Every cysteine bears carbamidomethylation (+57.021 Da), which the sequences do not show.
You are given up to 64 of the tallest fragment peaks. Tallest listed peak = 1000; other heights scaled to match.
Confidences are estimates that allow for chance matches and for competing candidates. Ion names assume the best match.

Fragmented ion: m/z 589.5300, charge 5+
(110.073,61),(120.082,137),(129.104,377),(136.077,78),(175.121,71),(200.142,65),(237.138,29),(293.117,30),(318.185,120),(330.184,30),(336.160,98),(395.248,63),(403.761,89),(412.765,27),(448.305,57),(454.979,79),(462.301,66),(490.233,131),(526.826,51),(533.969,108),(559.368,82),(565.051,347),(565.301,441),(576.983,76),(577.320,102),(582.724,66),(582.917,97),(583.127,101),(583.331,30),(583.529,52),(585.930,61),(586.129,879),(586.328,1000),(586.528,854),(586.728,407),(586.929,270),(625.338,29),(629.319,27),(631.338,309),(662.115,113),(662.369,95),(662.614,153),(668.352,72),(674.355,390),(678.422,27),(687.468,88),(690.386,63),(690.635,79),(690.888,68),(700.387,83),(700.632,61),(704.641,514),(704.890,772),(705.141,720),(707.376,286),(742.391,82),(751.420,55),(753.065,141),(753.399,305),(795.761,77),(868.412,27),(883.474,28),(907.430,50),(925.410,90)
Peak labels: 175.121 = y1+; 533.969 = y13+++; 576.983 = y14+++; 631.338 = y15+++; 674.355 = y16+++; 707.376 = y17+++; 753.065 = y18+++; 795.761 = y19+++; 559.368 = b5+; 687.468 = b6+; 412.765 = b7++; 462.301 = b8++; 526.826 = b9++; 403.761 = b7-H2O++; 585.930 = parent-H2O^5; 586.129 = parent-NH3^5; 318.185 = internal GLF; 110.073 = Imm-H; 120.082 = Imm-F; 136.077 = Imm-Y; 577.320 = y14+++ isotope; 586.328 = parent-NH3^5 isotope; 586.528 = parent-NH3^5 2nd isotope; 586.728 = parent-NH3^5 3rd isotope; 753.399 = y18+++ isotope
Putative peptide: KGLFLKHVEYEVSSQRFKSSVYRR, probability 90%
Elemental formula: C134H211N39O36
Theoretical neutral mass: 2942.5879 Da
Mass error: +8.7 ppm
Bond coverage: 8 of 23
Source protein: Sorting nexin-8 (SNX8, Q9Y5X2)

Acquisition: The sample was sourced from Homo sapiens. Digest: trypsin. MS2 fragmentation method: HCD.